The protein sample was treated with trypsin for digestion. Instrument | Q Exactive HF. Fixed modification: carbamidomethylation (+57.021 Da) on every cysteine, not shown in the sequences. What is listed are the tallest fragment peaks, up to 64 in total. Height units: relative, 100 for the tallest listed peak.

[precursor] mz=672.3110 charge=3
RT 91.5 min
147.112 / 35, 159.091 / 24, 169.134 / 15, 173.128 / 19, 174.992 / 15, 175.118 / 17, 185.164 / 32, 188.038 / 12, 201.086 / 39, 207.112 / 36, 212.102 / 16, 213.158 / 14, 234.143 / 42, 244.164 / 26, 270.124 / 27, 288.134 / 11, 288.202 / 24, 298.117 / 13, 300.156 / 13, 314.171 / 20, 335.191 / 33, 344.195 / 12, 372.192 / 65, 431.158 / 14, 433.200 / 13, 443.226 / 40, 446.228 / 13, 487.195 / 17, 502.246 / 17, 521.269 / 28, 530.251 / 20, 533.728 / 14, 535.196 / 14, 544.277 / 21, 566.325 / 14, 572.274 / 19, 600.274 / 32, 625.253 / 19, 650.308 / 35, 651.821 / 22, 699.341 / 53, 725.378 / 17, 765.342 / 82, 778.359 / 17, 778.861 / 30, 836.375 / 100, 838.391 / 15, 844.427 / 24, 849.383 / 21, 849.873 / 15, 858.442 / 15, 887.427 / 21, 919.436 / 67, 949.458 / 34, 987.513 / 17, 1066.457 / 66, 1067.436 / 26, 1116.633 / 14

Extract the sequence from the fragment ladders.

The precursor sits at m/z 672.3110 with charge 3+, so the neutral mass is 2013.911 Da.

Beginning at water plus a proton (19.018), read the y ions from the C-terminus:
y1 147.112: +128.094 = K
y2 234.143: +87.031 = S
y3 335.191: +101.048 = T
y4 521.269: +186.078 = W
y5 650.308: +129.039 = E
y6 765.342: +115.034 = D
y7 836.375: +71.033 = A
y8 949.458: +113.083 = L/I
Taking the last y ion from MH+ leaves 1065.46 = an unassigned stretch

From a start of one proton (1.007), the b ions read from the N-terminal end:
b 487.195: +486.188 = an unassigned stretch
b 600.274: +113.079 = L/I
b 699.341: +99.067 = V
b 919.436: +220.095 = a gap that could be G + Y
b 1066.457: +147.021 = M(+15.99)

Combined: {486.188}LV{220.095}M(ox)LADEWTSK. These steps give only the mass of each gap. Leu and Ile weigh the same, so both are written L.

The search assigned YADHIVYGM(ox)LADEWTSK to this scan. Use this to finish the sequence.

486.188 = YADH (calculated 486.186)
220.095 = YG (calculated 220.085)
Its calculated mass is 2013.914 Da, and the precursor gives 2013.911.

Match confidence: 99%
Peak assignments: 836.375 [y7], 765.342 [y6], 919.436 [b8], 1066.457 [b9], 699.341 [b6], 234.143 [y2], 207.112 [a2], 650.308 [y5], 147.112 [y1], 949.458 [y8], 335.191 [y3], 600.274 [b5], 185.164 [int(IV-28)], 521.269 [y4], 270.124 [int(WT-18)], 159.091 [imm(W)], 487.195 [b4], 533.728 [b9^2], 213.158 [int(IV)], 300.156 [int(LAD)], 288.134 [int(WT)]